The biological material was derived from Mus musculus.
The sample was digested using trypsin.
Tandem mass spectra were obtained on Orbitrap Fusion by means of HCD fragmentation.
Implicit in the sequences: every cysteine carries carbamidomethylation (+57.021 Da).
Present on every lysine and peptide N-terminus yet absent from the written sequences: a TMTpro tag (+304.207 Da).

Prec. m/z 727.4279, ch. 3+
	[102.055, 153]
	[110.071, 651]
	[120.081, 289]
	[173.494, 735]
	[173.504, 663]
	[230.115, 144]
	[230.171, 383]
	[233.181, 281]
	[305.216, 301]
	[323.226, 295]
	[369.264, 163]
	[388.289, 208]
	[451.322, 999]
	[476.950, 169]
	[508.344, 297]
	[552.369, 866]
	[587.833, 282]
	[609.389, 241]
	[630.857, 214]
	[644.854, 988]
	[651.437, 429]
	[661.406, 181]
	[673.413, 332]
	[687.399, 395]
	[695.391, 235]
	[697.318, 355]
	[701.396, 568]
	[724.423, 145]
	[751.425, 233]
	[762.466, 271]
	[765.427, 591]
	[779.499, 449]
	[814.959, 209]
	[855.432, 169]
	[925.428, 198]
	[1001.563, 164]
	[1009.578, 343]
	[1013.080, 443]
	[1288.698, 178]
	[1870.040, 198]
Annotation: 451.322 is y1, 552.369 is y2, 651.437 is y3, 779.499 is y4, 369.264 is b1++, 587.833 is b4++, 1288.698 is b5, 644.854 is b5++, 701.396 is b6++, 765.427 is b7++, 814.959 is b8++, 762.466 is y4-NH3, 305.216 is tag ion
Peptide: KNYCNIQVTK (firm, 99%)
Formula: C78[13C]21H165N19[15N]6O26S | Calculated monoisotopic mass: 2179.2605 Da | Error: +0.6 ppm | Bonds covered: 7 of 9 | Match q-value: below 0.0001 | Protein match: Coatomer subunit delta (Arcn1, Q5XJY5) | Position in protein: 476-485 | Protein's organism: Mus musculus | Observed mass: 2179.262 Da